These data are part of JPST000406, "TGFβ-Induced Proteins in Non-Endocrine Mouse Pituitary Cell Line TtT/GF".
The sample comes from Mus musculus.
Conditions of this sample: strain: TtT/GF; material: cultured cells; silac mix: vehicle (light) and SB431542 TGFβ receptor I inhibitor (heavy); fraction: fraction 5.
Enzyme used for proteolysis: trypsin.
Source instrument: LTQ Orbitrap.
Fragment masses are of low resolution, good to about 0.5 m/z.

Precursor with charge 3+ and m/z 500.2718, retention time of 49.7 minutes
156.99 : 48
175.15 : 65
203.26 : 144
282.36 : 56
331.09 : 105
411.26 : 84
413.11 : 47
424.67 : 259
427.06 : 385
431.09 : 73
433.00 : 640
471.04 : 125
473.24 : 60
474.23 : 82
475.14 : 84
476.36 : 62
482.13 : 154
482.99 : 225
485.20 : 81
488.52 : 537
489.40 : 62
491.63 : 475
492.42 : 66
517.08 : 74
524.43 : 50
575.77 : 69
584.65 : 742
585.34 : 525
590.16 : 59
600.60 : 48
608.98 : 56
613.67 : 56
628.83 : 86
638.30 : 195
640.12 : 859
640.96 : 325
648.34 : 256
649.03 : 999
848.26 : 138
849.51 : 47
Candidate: SDQWK(+6)PLNLEEK(+6), probability 99%
Mods: a heavy SILAC label on K5 and a heavy SILAC label on K12
Monoisotopic mass: 1497.7866 Da
Mass error: +4.6 ppm
Bond coverage: 7 of 11
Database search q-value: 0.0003
From protein: Eukaryotic translation initiation factor 4 gamma 1 (Eif4g1, Q6NZJ6)
Residues: 602-613
Protein's organism: Mus musculus
Stretches of unproven order: S1-D2, P6-L7, E10-K12
Peaks accounted for: 175.15 = a(2); 203.26 = b(2); 331.09 = b(3); 411.26 = y(3); 424.67 = y(7)^2; 431.09 = b(7)^2; 433.00 = y(10)^3; 482.99 = y(8)-H2O^2; 488.52 = b(8)^2; 491.63 = y(8)^2; 517.08 = b(4); 524.43 = y(4); 575.77 = y(9)-H2O^2; 584.65 = y(9)^2; 638.30 = y(5); 649.03 = y(10)^2; 848.26 = y(7)